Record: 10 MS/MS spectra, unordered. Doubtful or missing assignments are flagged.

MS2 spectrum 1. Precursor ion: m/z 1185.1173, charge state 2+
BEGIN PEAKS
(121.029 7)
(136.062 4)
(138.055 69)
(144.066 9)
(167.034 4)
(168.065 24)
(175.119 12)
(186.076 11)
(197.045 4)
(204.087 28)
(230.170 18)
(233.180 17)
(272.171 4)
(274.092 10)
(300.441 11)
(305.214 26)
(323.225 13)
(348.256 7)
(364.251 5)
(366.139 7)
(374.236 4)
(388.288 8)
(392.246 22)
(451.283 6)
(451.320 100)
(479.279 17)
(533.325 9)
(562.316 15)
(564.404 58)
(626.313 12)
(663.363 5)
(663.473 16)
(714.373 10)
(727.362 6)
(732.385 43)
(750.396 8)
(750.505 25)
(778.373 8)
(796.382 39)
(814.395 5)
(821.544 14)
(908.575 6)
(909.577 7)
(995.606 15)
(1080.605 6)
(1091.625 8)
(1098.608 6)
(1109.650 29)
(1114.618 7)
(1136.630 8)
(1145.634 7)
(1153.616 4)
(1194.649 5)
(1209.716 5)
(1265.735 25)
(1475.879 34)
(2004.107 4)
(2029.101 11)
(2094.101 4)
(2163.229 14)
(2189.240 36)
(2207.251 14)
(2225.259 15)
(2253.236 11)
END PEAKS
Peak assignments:
451.320 y(1)
564.404 y(2)
663.473 y(3)
750.505 y(4)
821.544 y(5)
908.575 y(6)
995.606 y(7)
1109.650 y(8)
1265.735 y(10)
1475.879 y(12)
392.246 b(1)
479.279 b(2)
626.313 b(3)
727.362 b(4)
562.316 b(3)-CH4SO
663.363 b(4)-CH4SO
796.382 b(5)-H3PO4
364.251 a(1)
451.283 a(2)
305.214 intact tag
Match: [TMTpro]-SSM[Oxidation]TS[Phospho]PLGVNSSASVIK[TMTpro] - near certain, 99%
Molecular formula: C85[13C]14H172N21[15N]4O36PS; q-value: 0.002

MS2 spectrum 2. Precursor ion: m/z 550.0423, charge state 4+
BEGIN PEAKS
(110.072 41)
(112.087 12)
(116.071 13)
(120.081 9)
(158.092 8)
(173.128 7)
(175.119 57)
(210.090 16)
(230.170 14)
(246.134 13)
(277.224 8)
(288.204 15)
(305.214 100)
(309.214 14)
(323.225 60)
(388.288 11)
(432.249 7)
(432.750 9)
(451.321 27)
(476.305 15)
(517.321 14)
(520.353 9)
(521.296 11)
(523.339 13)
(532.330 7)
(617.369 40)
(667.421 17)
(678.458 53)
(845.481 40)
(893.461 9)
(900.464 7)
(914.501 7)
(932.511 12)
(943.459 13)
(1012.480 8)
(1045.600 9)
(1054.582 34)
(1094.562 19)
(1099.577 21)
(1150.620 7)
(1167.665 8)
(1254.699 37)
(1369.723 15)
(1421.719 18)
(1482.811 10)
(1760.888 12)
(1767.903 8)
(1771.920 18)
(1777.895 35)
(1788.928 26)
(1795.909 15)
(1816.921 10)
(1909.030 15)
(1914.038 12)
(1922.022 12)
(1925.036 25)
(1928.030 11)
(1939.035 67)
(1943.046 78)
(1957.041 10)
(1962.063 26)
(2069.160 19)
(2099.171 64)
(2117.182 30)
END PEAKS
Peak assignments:
175.119 y(1)
678.458 y(3)
1054.582 y(7)
1167.665 y(8)
1254.699 y(9)
1369.723 y(10)
1482.811 y(11)
943.459 b(5)
158.092 y(1)-NH3
432.249 y(5)-NH3 2+
617.369 b(3)-H3PO4
845.481 b(5)-H3PO4
932.511 b(6)-H3PO4
1012.480 b(6)-H2O
1045.600 b(7)-H3PO4
1421.719 b(11)-H3PO4
112.087 R-NH3 immonium
305.214 intact tag
Match: [TMTpro]-RS[Phospho]SLN[Deamidated]SISSSDAK[TMTpro]R - likely, 75%; else something else - long shot, 25%

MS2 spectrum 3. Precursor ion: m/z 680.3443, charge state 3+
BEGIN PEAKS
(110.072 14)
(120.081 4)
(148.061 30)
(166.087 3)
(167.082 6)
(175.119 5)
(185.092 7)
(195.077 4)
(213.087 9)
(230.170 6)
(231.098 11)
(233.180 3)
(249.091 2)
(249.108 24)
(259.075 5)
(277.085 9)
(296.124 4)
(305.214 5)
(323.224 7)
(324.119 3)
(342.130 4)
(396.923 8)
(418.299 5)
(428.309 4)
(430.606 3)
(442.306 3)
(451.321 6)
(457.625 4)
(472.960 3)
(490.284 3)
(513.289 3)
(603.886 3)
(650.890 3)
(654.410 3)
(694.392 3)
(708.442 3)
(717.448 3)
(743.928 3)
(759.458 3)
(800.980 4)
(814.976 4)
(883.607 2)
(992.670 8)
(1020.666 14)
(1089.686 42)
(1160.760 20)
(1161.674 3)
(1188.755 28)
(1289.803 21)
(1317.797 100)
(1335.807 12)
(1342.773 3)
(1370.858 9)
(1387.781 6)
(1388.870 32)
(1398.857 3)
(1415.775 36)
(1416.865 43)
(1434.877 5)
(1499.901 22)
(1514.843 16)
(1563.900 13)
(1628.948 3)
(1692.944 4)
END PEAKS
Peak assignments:
148.061 y(1)
249.108 y(2)
418.299 b(1)
883.607 b(5)
442.306 b(5) 2+
1020.666 b(6)
1415.775 b(9)
1514.843 b(10)
231.098 y(2)-H2O
1089.686 b(7)-H3PO4
1188.755 b(8)-H3PO4
1317.797 b(9)-H3PO4
1416.865 b(10)-H3PO4
1563.900 b(11)-H3PO4
1692.944 b(12)-H3PO4
992.670 a(6)
1387.781 a(9)
249.091 internal M[Oxidation]E-CO
259.075 internal M[Oxidation]E-H2O
277.085 internal M[Oxidation]E
110.072 H immonium
305.214 intact tag
Match: [TMTpro]-LVRPLHS[Phospho]VEVM[Oxidation]ETE - near certain, 99%
Molecular formula: C79[13C]7H145N20[15N]2O30PS

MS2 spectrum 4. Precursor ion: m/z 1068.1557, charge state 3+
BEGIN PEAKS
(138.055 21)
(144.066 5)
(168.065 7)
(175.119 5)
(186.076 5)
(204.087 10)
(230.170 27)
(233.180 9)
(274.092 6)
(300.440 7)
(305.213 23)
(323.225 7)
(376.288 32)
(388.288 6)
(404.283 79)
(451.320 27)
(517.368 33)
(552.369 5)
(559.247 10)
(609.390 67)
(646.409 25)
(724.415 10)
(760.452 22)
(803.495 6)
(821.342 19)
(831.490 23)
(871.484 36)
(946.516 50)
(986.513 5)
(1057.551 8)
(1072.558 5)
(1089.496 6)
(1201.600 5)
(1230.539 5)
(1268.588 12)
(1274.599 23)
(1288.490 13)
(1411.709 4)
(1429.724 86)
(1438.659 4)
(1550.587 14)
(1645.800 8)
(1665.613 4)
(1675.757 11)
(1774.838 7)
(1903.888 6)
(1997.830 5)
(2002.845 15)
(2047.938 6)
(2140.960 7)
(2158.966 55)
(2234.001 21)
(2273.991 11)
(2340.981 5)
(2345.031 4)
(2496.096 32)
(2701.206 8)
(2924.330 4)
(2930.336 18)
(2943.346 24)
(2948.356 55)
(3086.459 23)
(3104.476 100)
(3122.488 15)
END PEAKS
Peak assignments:
451.320 y(1)
552.369 y(2)
609.390 y(3)
724.415 y(4)
871.484 y(5)
986.513 y(6)
1057.551 y(7)
1429.724 y(10)
404.283 b(1)
517.368 b(2)
646.409 b(3)
760.452 b(4)
831.490 b(5)
946.516 b(6)
1411.709 y(10)-H2O
2158.966 y(17)-H3PO4
2273.991 y(18)-H3PO4
2345.031 y(19)-H3PO4
2701.206 y(22)-H3PO4
1072.558 b(8)-H2O
1201.600 b(9)-H2O
1675.757 b(13)-H3PO4
2047.938 b(16)-H3PO4
2234.001 b(18)-H3PO4
2496.096 b(20)-H3PO4
376.288 a(1)
803.495 a(5)
305.213 intact tag
Match: [TMTpro]-VIENADGSEEET[Phospho]DTRDADFN[Deamidated]GTK[TMTpro] - very likely, 90%
Molecular formula: C117[13C]14H207N30[15N]4O56P

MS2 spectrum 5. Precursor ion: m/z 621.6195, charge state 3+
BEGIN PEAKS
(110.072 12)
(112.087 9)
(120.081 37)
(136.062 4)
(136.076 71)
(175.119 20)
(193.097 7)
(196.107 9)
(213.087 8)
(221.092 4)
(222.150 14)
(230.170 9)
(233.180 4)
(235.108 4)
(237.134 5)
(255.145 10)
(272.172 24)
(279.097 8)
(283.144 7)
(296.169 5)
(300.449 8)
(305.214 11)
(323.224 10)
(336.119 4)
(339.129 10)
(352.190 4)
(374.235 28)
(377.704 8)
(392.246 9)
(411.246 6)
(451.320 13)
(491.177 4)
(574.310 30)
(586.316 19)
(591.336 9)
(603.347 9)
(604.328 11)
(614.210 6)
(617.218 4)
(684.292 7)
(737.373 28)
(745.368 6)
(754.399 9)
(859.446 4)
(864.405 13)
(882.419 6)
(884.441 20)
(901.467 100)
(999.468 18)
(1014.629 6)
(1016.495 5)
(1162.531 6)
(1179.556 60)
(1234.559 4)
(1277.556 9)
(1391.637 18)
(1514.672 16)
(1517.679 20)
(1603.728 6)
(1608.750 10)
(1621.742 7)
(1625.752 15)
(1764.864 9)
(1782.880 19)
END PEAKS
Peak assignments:
175.119 y(1)
272.172 y(2)
591.336 y(4)
296.169 y(4) 2+
754.399 y(5)
377.704 y(5) 2+
901.467 y(6)
1016.495 y(7)
1179.556 y(8)
1391.637 y(10)
684.292 b(3)
255.145 y(2)-NH3
411.246 y(3)-NH3
574.310 y(4)-NH3
737.373 y(5)-NH3
884.441 y(6)-NH3
999.468 y(7)-NH3
1162.531 y(8)-NH3
1277.556 y(9)-NH3
586.316 b(3)-H3PO4
864.405 b(5)-H3PO4
213.087 internal PD
279.097 internal DY
491.177 internal PDYD
112.087 R-NH3 immonium
120.081 F immonium
136.076 Y immonium
305.214 intact tag
Match: [TMTpro]-S[Phospho]PDYDFYYRPR - near certain, 99%
Molecular formula: C77[13C]7H117N18[15N]2O26P; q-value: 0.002

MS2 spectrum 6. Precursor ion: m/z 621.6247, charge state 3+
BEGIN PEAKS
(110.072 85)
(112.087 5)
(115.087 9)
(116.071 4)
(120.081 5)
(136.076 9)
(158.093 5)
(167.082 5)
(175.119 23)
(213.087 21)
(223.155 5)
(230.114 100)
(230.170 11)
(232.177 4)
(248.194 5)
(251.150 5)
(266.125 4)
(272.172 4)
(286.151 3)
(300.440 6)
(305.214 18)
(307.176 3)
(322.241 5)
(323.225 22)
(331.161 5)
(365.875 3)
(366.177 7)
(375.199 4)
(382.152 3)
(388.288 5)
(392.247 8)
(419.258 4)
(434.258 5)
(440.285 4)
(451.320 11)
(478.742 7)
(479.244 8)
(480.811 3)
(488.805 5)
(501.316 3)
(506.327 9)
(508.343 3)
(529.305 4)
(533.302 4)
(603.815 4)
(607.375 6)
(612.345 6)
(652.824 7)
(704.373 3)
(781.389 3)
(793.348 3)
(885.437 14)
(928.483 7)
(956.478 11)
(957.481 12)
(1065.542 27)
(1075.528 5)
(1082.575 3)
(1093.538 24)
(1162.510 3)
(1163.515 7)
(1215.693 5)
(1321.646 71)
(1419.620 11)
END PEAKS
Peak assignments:
230.114 y(2)
331.161 y(3)
392.247 b(1)
529.305 b(2)
1419.620 b(10)
213.087 y(2)-NH3
612.345 b(3)-H3PO4
885.437 b(6)-H3PO4
956.478 b(7)-H3PO4
478.742 b(7)-H3PO4 2+
1093.538 b(8)-H3PO4
603.815 b(9)-H3PO4 2+
1321.646 b(10)-H3PO4
501.316 a(2)
223.155 internal HL-CO
251.150 internal HL
266.125 internal GAH
366.177 internal HLD
110.072 H immonium
305.214 intact tag
479.244 b(7)-H3PO4 2+ iso1
957.481 b(7)-H3PO4 iso1
Match: [TMTpro]-SHT[Phospho]SEGAHLDITPN - likely, 65%; else [TMTpro]-SHTS[Phospho]EGAHLDITPN - long shot, 30%
The site of the modification is ambiguous.

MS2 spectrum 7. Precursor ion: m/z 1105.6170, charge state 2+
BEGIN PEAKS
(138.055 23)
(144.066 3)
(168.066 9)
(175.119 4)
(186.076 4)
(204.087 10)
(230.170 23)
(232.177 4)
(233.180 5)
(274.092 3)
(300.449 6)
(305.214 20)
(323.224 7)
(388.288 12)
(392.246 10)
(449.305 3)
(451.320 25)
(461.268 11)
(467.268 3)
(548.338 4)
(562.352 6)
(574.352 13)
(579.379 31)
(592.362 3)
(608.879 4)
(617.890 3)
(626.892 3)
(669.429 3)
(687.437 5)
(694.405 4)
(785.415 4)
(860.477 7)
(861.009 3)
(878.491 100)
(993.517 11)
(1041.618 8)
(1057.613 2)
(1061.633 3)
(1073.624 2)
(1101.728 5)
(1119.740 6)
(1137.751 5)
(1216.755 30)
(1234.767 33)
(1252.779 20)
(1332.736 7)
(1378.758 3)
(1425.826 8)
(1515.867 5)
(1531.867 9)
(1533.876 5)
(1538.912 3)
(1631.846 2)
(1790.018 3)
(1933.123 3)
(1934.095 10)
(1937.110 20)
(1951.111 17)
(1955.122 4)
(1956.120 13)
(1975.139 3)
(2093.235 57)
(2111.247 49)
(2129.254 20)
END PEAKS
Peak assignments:
451.320 y(1)
579.379 y(2)
694.405 y(3)
392.246 b(1)
592.362 b(3)
1137.751 b(5)
1252.779 b(6)
626.892 b(6) 2+
1631.846 b(9)
562.352 y(2)-NH3
860.477 y(5)-H3PO4
861.009 y(10)-H3PO4 2+
461.268 b(2)-H2O
574.352 b(3)-H2O
687.437 b(4)-H2O
1119.740 b(5)-H2O
1234.767 b(6)-H2O
617.890 b(6)-H2O 2+
1533.876 b(9)-H3PO4
305.214 intact tag
Match: [TMTpro]-SSIIK[TMTpro]DPS[Phospho]N[Deamidated]QK[TMTpro] - very likely, 90%
Molecular formula: C75[13C]21H164N17[15N]6O32P

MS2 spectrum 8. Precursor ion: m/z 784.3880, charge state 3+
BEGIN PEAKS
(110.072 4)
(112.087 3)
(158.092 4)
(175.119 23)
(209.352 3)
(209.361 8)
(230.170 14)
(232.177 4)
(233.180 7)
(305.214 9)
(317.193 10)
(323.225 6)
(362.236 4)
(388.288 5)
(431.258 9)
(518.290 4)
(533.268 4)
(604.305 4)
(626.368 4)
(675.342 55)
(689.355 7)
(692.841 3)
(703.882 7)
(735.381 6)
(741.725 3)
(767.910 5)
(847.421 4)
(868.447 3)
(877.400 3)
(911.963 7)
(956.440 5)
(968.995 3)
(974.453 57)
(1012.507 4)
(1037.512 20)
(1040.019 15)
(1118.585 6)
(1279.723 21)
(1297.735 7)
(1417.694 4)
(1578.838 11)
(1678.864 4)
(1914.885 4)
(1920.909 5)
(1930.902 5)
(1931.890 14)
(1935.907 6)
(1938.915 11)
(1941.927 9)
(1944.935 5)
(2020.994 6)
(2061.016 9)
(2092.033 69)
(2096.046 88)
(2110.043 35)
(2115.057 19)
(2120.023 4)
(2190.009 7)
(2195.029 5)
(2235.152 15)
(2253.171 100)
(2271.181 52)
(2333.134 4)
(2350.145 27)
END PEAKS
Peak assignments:
175.119 y(1)
317.193 y(3)
533.268 y(5)
604.305 y(6)
675.342 y(7)
877.400 y(9)
974.453 y(10)
703.882 y(11) 2+
767.910 y(13) 2+
1678.864 y(15)
868.447 y(16) 2+
911.963 y(17) 2+
362.236 b(1)
689.355 b(9) 2+
158.092 y(1)-NH3
956.440 y(10)-H2O
431.258 b(2)-H3PO4
518.290 b(3)-H3PO4
847.421 b(8)-H3PO4
1279.723 b(9)-H3PO4
1578.838 b(12)-H3PO4
968.995 b(16)-H3PO4 2+
112.087 R-NH3 immonium
305.214 intact tag
Match: [TMTpro]-GS[Phospho]SGGSGAK[TMTpro]PSDAASEAAR - very likely, 90%; else [TMTpro]-GSS[Phospho]GGSGAK[TMTpro]PSDAASEAAR - long shot, 5%
The site of the modification is ambiguous.
Molecular formula: C80[13C]14H158N25[15N]4O38P; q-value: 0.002

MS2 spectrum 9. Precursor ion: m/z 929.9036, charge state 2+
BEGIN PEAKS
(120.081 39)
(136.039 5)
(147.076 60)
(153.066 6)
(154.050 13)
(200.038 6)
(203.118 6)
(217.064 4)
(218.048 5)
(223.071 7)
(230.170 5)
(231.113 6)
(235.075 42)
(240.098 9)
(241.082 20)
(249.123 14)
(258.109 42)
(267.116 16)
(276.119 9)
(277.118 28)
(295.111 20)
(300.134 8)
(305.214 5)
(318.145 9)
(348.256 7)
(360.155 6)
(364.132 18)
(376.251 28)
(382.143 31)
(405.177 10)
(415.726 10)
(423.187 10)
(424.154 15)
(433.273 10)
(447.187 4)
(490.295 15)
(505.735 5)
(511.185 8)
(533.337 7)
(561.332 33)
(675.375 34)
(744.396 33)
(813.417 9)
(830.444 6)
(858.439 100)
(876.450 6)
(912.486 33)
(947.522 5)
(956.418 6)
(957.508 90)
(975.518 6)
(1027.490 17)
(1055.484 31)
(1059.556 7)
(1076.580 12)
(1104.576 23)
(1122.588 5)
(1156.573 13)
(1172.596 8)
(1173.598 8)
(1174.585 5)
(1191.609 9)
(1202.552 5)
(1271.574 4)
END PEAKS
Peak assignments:
147.076 y(1)
276.119 y(2)
423.187 y(3)
376.251 b(1)
433.273 b(2)
490.295 b(3)
561.332 b(4)
675.375 b(5)
956.418 b(7)
1055.484 b(8)
1202.552 b(9)
258.109 y(2)-H2O
405.177 y(3)-H2O
744.396 b(6)-H3PO4
858.439 b(7)-H3PO4
957.508 b(8)-H3PO4
1104.576 b(9)-H3PO4
1191.609 b(10)-H3PO4
1271.574 b(10)-H2O
348.256 a(1)
533.337 a(4)
1027.490 a(8)
217.064 internal SM[Oxidation]-H2O
235.075 internal SM[Oxidation]
249.123 internal FE-CO
267.116 internal M[Oxidation]F-CO
277.118 internal FE
295.111 internal M[Oxidation]F
364.132 internal FSM[Oxidation]-H2O
382.143 internal FSM[Oxidation]
424.154 internal M[Oxidation]FE
511.185 internal SM[Oxidation]FE
120.081 F immonium
305.214 intact tag
Match: [TMTpro]-AGGANS[Phospho]NVFSM[Oxidation]FEQ - near certain, 99%
Molecular formula: C70[13C]7H117N18[15N]2O29PS

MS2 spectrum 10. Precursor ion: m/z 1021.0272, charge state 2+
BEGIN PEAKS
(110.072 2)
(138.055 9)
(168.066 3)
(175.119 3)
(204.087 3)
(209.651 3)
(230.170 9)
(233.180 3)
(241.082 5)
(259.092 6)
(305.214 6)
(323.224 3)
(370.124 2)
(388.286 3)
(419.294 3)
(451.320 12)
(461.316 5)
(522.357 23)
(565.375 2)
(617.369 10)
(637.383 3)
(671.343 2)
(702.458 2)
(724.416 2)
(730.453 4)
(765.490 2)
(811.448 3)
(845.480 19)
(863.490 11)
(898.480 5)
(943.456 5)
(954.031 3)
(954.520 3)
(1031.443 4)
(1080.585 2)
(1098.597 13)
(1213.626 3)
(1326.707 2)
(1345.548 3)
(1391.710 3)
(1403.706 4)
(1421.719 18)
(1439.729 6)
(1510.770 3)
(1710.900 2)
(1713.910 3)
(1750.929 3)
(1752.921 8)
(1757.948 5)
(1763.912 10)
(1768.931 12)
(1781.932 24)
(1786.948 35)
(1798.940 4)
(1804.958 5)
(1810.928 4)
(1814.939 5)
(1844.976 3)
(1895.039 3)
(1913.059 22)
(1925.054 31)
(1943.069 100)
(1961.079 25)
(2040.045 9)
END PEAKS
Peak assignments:
451.320 y(1)
522.357 y(2)
637.383 y(3)
724.416 y(4)
811.448 y(5)
898.480 y(6)
461.316 b(1)
863.490 b(5)
1080.585 y(8)-H3PO4
617.369 b(3)-H2O
730.453 b(4)-H2O
845.480 b(5)-H2O
1421.719 b(11)-H3PO4
305.214 intact tag
Match: [TMTpro]-RSSLN[Deamidated]S[Phospho]ISSSDAK[TMTpro] - very likely, 90%
Molecular formula: C69[13C]14H144N19[15N]4O33P

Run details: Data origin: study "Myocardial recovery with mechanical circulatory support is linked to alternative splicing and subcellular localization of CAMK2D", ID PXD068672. Species: Homo sapiens. The study looks for molecular signatures of myocardial recovery after left ventricular assist device (LVAD) support in heart failure. Paired pre- and post-LVAD left ventricular samples from responders and non-responders, plus non-failing control hearts, were profiled by TMTpro quantitative proteomics and phosphoproteomics. The proteins underwent trypsin digestion. The experiment used Q Exactive HF-X as its mass spectrometer. Peaks come from MaxQuant's processed lists, in which most multiply charged fragments are given as 1+.